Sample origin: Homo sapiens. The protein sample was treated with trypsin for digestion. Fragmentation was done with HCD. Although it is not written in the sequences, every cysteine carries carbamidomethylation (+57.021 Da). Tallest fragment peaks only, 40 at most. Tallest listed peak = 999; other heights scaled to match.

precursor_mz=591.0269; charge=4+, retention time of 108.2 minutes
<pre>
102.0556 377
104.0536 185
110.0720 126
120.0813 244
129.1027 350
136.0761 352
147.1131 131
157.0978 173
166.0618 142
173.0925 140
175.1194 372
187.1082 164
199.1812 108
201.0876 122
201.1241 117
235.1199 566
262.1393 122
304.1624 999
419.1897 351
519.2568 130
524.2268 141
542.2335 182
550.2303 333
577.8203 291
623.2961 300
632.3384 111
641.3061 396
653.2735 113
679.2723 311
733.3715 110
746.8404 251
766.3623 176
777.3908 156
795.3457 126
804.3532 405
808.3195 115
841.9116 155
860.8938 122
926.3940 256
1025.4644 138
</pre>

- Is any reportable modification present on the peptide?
  No reportable modification.

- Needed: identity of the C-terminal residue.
  R, that is, arginine.

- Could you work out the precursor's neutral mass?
  2360.078 Da, i.e. (m/z − 1.00728) × 4.

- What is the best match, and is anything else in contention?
  PHYGSVLDNERLTAEEMDER
Estimated probability: 0.99
Other candidates: none

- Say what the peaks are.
  102.0556 (E immonium) | 104.0536 (M immonium) | 110.0720 (H immonium) | 136.0761 (Y immonium) | 173.0925 (int TA) | 175.1194 (y1+) | 187.1082 (int SV) | 201.0876 (int AE) | 235.1199 (b2+) | 304.1624 (y2+) | 419.1897 (y3+) | 524.2268 (b5-H2O+) | 542.2335 (b5+) | 550.2303 (y4+) | 623.2961 (b6-H2O+) | 641.3061 (b6+) | 679.2723 (y5+) | 746.8404 (y12++) | 777.3908 (b14++) | 795.3457 (y13-H2O++) | 804.3532 (y13++) | 808.3195 (y6+) | 841.9116 (b15++) | 860.8938 (y14++)

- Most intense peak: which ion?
  m/z 304.1624 represents y2+, namely the last 2 residues (ER), charge 1+.

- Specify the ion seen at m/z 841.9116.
  The m/z 841.9116 peak is b15++, meaning the first 15 residues (PHYGSVLDNERLTAE), charge 2+.

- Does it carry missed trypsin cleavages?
  The number of missed sites is 1: after R11.

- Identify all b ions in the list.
  b2, b5, b6, b14 and b15.